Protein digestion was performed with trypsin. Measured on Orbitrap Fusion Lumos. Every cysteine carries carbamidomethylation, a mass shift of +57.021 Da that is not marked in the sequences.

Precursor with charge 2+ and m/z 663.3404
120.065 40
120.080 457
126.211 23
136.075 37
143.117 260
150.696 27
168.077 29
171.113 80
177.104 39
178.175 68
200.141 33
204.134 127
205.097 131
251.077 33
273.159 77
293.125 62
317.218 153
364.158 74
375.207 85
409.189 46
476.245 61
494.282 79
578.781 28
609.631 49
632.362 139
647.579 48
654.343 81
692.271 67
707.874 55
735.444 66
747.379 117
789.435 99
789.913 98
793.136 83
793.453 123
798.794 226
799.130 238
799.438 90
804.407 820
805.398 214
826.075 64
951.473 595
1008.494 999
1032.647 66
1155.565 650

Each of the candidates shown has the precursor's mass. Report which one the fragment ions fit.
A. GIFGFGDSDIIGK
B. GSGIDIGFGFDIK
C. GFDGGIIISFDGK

Select A (GIFGFGDSDIIGK).

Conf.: confident, 99%
Peak annotations: 120.08 imm(F), 143.12 a2, 171.11 b2, 177.10 FG-28 internal, 204.13 y2, 205.10 FG internal, 317.22 y3, 375.21 b4, 409.19 FGFG internal, 476.25 y9^2+, 632.36 y6, 654.34 precursor-18^2+, 747.38 y7, 804.41 y8, 951.47 y9, 1008.49 y10, 1155.57 y11